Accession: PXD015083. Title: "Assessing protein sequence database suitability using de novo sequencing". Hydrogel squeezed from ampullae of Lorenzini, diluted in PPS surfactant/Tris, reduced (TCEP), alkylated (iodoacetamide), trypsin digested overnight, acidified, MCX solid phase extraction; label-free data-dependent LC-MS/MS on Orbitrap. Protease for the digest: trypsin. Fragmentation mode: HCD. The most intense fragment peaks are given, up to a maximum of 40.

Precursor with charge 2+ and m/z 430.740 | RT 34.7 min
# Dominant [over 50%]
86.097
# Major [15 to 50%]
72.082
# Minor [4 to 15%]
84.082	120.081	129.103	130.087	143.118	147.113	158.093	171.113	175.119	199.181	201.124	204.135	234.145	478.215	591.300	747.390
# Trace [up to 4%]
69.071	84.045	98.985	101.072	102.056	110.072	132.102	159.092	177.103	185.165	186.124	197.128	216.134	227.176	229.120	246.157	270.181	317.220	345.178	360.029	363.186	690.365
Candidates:
1. IGVLDESK (confidence 99%)
Elemental formula: C37H65N9O14
Theoretical neutral mass: 859.4651 Da
Matched intensity: 76%
Bond coverage: 7 of 7
Residues whose order the peaks leave open: none
Assigned peaks: 72.082 immonium V, 84.045 immonium E-18, 84.082 immonium K-17, 86.097 immonium L/I, 102.056 immonium E, 129.103 y1-18, 130.087 y1-17, 143.118 a2, 147.113 y1, 171.113 b2, 201.124 int(LD-28), 216.134 y2-18, 229.120 int(LD), 234.145 y2, 270.181 b3, 345.178 y3-18, 363.186 y3, 478.215 y4, 591.300 y5, 690.365 y6, 747.390 y7